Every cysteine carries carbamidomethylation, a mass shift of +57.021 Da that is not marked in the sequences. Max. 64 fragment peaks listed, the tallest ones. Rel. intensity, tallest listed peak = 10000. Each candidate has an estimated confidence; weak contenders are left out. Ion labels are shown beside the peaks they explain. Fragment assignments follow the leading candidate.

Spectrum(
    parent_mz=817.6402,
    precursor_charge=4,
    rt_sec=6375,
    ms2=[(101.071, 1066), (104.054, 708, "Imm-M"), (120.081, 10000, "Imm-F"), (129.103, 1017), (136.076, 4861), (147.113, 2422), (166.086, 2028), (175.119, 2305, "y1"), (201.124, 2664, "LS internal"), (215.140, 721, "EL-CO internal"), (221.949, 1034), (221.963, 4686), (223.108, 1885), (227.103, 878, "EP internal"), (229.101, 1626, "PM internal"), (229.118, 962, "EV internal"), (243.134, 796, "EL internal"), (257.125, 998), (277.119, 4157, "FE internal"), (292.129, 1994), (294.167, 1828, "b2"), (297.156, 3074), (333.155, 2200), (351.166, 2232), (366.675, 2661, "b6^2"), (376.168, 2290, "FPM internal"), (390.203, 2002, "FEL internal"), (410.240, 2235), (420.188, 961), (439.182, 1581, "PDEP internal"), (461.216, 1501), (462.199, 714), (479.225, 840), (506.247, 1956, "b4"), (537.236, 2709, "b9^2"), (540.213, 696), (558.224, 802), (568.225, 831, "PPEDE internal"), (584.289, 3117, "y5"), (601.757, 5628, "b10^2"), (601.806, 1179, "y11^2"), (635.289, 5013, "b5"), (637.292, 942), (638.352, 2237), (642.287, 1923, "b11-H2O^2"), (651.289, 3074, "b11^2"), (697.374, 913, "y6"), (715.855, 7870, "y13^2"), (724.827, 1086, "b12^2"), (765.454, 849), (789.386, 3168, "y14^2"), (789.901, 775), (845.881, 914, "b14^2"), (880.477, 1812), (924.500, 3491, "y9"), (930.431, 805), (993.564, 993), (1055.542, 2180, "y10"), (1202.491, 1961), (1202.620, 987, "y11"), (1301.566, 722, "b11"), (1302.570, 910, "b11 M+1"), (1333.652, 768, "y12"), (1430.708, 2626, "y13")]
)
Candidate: RHPDEPPEDEVFELFPMFMGGLLSAHNR [0.99]
Chemical formula: C146H215N39O43S2 | Precursor mass error: +1.2 ppm | Intensity explained: 64% | Protein: NLR family member X1 (NLRX1, Q86UT6) | Observed mass: 3266.532 Da

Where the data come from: Material from Homo sapiens was analysed. Recorded for this sample: material: kidney tissue; method: LC-MS/MS, Q Exactive HF. Digest: trypsin. Fragmentation type: HCD.